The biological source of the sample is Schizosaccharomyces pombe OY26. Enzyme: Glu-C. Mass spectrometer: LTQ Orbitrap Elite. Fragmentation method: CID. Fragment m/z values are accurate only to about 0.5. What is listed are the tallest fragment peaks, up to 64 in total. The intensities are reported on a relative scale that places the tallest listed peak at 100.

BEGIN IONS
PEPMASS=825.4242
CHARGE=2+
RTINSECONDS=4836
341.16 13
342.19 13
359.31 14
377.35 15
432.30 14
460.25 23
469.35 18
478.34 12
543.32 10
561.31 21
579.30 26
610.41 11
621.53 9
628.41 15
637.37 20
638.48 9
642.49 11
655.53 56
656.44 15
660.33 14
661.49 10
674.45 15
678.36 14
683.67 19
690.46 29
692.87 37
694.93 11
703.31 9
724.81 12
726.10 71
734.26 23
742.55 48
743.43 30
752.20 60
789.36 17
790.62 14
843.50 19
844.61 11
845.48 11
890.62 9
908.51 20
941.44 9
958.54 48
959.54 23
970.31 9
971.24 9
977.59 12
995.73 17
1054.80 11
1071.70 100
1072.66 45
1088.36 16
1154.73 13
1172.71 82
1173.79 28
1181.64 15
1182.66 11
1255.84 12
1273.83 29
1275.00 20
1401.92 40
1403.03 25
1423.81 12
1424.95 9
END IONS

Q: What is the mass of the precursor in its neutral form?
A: From (m/z − 1.00728) × 2 we get 1648.834 Da.

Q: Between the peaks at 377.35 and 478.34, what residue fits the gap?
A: Here the gap is 100.99, a match for threonine (T) with its residue mass of 101.05.

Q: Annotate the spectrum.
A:
m/z 377.35: y3 +QTE
m/z 478.34: y4 +T
m/z 579.30: y5 +T
m/z 908.51: y8 +TDL
m/z 1181.64: y10 +WS
m/z 1423.81: y12 +NK
m/z 469.35: b4
m/z 655.53: b5 +W
m/z 742.55: b6 +S
m/z 843.50: b7 +T
m/z 958.54: b8 +D
m/z 1071.70: b9 +L
m/z 1172.71: b10 +T
m/z 1273.83: b11 +T
m/z 1401.92: b12 +Q
m/z 752.20: b13++ +T
m/z 460.25: y4-H2O
m/z 561.31: y5-H2O
m/z 674.45: y6-H2O
m/z 1154.73: b10-H2O
m/z 1255.84: b11-H2O
m/z 656.44: b5 isotope
m/z 743.43: b6 isotope
m/z 844.61: b7 isotope
m/z 959.54: b8 isotope
m/z 1072.66: b9 isotope
m/z 1173.79: b10 isotope
m/z 1182.66: y10 isotope
m/z 1275.00: b11 isotope
m/z 1403.03: b12 isotope
m/z 1424.95: y12 isotope

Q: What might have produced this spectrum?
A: ILNKWSTDLTTQTE (prob. 99%)

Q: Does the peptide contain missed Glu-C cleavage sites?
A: No.

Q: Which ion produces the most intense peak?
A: mz=1071.70; ion=b9; description=the first 9 residues (ILNKWSTDL), charge 1+

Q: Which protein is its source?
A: Nucleoporin nsp1 (nsp1, Q10168), residues 427 to 440.

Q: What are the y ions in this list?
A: y3, y4, y5, y8, y10 and y12.